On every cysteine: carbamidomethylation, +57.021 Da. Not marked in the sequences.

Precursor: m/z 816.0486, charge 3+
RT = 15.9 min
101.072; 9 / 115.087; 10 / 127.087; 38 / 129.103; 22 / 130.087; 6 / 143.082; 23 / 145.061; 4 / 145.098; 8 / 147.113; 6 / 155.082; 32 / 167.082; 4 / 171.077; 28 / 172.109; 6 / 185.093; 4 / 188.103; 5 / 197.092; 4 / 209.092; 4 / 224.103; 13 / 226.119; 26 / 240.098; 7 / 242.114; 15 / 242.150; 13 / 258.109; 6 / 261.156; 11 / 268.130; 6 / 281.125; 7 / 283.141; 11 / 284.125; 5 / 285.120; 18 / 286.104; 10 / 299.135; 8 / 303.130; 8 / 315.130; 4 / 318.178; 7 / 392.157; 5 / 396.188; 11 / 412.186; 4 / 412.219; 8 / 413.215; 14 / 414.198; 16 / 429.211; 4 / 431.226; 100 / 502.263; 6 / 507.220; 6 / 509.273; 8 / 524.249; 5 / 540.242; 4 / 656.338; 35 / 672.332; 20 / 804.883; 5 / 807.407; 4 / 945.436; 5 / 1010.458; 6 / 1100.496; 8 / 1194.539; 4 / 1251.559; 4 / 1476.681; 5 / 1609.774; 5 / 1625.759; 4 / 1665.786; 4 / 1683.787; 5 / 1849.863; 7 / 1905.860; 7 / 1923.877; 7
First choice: GPSGPQGP(ox)SGPP(ox)GPKGNSGEP(ox)GAP(ox)GNK
Posterior probability: 0.20
Could also be: GPSGPQGP(ox)SGPP(ox)GP(ox)KGNSGEPGAP(ox)GNK, 0.15; GPSGPQGP(ox)SGP(ox)P(ox)GPKGNSGEPGAP(ox)GNK, 0.15; GPSGP(ox)QGPSGPP(ox)GPKGNSGEP(ox)GAP(ox)GNK, 0.10; another sequence or form, 0.40
These differ only in where the modification sits.
Observed mass: 2445.124 Da
What each peak is, assuming the first: y1 = 147.113 | y2 = 261.156 | y3 = 318.178 | y4 = 431.226 | y5 = 502.263 | y7 = 672.332 | y10 = 945.436 | y17++ = 804.883 | y18 = 1665.786 | b2 = 155.082 | b3 = 242.114 | b4 = 299.135 | b5 = 396.188 | b6 = 524.249 | y1-H2O = 129.103 | y1-NH3 = 130.087 | y4-H2O = 413.215 | y4-NH3 = 414.198 | y21-NH3 = 1905.860 | b3-H2O = 224.103 | b4-H2O = 281.125 | b6-NH3 = 507.220 | a2 = 127.087 | int(GP(ox)-CO) = 143.082 | int(SG) = 145.061 | int(PS-H2O) = 167.082 | int(GP(ox)) = 171.077 | int(PS) = 185.093 | int(PQ) = 226.119 | int(GP(ox)S-H2O) = 240.098 | int(GP(ox)S) = 258.109 | int(GPP(ox)) = 268.130 | int(GPQ) = 283.141 | int(P(ox)GN) = 285.120 | int(GP(ox)SG) = 315.130 | int(P(ox)GAP(ox)G) = 412.186 | int(PQGP(ox)SG) = 540.242 | Q immonium = 101.072

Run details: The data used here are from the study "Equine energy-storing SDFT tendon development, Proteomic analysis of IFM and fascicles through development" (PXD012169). Species: Equus caballus. Proteolysis was carried out with trypsin. Acquisition instrument: Q Exactive.